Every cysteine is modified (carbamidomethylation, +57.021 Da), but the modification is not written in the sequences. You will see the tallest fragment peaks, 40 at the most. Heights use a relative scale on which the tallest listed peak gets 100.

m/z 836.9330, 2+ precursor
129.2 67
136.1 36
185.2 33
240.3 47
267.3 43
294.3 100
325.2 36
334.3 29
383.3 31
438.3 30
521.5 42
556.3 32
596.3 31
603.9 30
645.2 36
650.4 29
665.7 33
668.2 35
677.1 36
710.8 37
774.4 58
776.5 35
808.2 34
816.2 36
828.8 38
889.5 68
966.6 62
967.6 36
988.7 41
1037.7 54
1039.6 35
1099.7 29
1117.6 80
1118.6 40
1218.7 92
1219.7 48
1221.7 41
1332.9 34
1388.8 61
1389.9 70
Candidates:
  [Carbamyl]-KLGLTEVDSMYVFK (70%)
Fragment matches:
129.2 67 y1-H2O
136.1 36 Imm-Y
185.2 33 ?
240.3 47 ?
267.3 43 b2-H2O
294.3 100 y2
325.2 36 ?
334.3 29 ?
383.3 31 ?
438.3 30 ?
521.5 42 ?
556.3 32 y4
596.3 31 ?
603.9 30 ?
645.2 36 ?
650.4 29 ?
665.7 33 ?
668.2 35 ?
677.1 36 ?
710.8 37 ?
774.4 58 y6
776.5 35 ?
808.2 34 ?
816.2 36 ?
828.8 38 ?
889.5 68 y7
966.6 62 ?
967.6 36 ?
988.7 41 y8
1037.7 54 ?
1039.6 35 ?
1099.7 29 b10-H2O
1117.6 80 y9
1118.6 40 y9 isotope
1218.7 92 y10
1219.7 48 y10 isotope
1221.7 41 ?
1332.9 34 ?
1388.8 61 y12
1389.9 70 ?

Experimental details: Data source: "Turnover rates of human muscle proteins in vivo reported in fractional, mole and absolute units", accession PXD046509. Taxon: Homo sapiens. Three physically active volunteers drank deuterium oxide daily for 12 days, with vastus lateralis biopsies taken on days 8 and 12. Label-free proteomics measured protein abundance and fractional turnover from peptide mass isotopomer changes, to compare turnover in fractional, molar and absolute units. Experimental condition: material: vastus lateralis muscle; clinical group: healthy, physically active; treatment: daily deuterium oxide (D2O) intake; time: day 8 of D2O intake. Peptides were produced with trypsin as the protease. Run on Q Exactive HF, fragmented with HCD. Low-resolution MS/MS; allow 0.5 m/z on fragment masses.